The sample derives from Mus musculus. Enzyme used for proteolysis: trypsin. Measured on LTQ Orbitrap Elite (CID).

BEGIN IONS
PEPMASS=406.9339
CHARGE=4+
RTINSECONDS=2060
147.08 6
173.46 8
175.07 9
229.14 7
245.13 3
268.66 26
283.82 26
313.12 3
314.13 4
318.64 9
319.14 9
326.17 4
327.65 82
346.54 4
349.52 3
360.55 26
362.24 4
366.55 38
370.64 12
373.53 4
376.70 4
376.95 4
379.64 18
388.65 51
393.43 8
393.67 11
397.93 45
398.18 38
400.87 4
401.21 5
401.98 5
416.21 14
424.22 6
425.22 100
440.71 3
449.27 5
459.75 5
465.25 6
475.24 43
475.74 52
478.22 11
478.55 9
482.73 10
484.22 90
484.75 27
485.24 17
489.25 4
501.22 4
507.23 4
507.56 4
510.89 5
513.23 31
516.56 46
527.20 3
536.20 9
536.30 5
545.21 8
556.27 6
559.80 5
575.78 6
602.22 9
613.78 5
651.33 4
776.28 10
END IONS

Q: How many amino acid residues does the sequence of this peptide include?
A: 15 residues in total.

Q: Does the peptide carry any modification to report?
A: No, nothing to report.

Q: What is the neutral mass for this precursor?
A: From (m/z − 1.00728) × 4 we get 1623.706 Da.

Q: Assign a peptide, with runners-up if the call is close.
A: SSSHDFDPTDSSSKK, near certain, 99%

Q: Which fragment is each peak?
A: y8(2+) at 425.22, y13(3+) at 484.22, b7(2+) at 388.65, y14(3+) at 513.23, y5(2+) at 268.66, y8(3+) at 283.82, b7-H2O(2+) at 379.64, y8-H2O(2+) at 416.21, y9(2+) at 482.73, b7 at 776.28, b2 at 175.07, b10-H2O(2+) at 536.20, b10(2+) at 545.21, y10(2+) at 556.27, a2 at 147.08, y4 at 449.27, y5 at 536.30, y11(2+) at 613.78, y7(2+) at 376.70, y3 at 362.24, y6(2+) at 326.17, y6 at 651.33, internal DPT at 314.13

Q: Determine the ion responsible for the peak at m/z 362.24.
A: m/z 362.24 represents y3, namely the last 3 residues (SKK), charge 1+.

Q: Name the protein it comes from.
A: Rho guanine nucleotide exchange factor 12 (Arhgef12, Q8R4H2), residues 39 to 53.

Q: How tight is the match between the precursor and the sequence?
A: The expected m/z is 406.9326, making the error +3.2 ppm.